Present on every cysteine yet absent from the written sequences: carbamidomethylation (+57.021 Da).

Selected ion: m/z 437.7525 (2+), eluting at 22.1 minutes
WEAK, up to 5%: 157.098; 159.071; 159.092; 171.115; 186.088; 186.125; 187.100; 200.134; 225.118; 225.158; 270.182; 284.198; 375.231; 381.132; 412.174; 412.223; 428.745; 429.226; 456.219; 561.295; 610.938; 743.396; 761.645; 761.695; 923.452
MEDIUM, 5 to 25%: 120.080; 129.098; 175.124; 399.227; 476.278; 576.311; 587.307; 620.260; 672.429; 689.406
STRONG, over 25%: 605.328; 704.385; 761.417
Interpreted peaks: y3 +SLR 375.231 | y4 +T 476.278 | y5 +E 605.328 | y6 +V 704.385 | y7 +G 761.417 | b2 +IG 171.115 | b3 +V 270.182 | b4 +E 399.227 | b6 +TS 587.307 | y7-H2O 743.396 | precursor-H2O 2+ 428.745 | int(GV) 157.098
Suggested sequence: IGVETSLR (prob. 0.99)
Molecular formula: C37H67N11O13
Theoretical neutral mass: 873.4920 Da
Error: -1.8 ppm
Intensity explained: 69%
Backbone bonds with an ion: 6 of 7
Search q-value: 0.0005
Observed mass: 873.490 Da

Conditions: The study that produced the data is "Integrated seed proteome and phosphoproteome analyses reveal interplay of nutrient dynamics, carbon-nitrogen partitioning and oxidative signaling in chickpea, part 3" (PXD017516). The sample was taken from Cicer arietinum. Protease used: trypsin. The instrument was TripleTOF 6600.